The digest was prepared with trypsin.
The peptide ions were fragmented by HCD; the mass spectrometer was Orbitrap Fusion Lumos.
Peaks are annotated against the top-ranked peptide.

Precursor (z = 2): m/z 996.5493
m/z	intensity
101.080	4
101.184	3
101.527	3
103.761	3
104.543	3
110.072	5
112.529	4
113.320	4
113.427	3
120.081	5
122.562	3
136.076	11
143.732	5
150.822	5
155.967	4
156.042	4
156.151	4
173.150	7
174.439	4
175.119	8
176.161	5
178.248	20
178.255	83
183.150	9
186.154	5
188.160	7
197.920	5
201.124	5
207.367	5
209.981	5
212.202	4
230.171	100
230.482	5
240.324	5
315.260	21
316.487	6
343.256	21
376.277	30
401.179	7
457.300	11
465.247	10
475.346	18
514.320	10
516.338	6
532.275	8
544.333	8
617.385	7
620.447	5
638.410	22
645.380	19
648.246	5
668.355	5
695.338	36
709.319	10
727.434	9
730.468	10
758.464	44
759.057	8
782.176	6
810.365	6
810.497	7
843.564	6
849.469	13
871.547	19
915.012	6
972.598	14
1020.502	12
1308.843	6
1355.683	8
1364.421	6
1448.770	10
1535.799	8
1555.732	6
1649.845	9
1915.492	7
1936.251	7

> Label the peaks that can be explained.
y5+ (695.338); y6+ (810.365); y8+ (1020.502); y12+ (1448.770); y13+ (1535.799); y14+ (1649.845); b1+ (343.256); b2+ (457.300); b3+ (544.333); b4+ (645.380); b5+ (758.464); b6+ (871.547); b7+ (972.598); b11++ (727.434); b13++ (849.469); a1+ (315.260); a3+ (516.338); a4+ (617.385); a5+ (730.468); DRE internal (401.179); immonium Y (136.076); intact tag (230.171)

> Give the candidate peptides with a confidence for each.
#1 [TMT6plex]-LNSTLITPLDREDIY - very strong, 99%

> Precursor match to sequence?
The theoretical value, m/z 996.5462, yields a relative error of +3.1 ppm.

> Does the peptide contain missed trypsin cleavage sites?
missed=1; after R11.

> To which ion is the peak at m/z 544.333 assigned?
m/z 544.333, ion b3+, the first 3 residues (LNS), charge 1+.

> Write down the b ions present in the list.
b1, b2, b3, b4, b5, b6, b7, b11 and b13.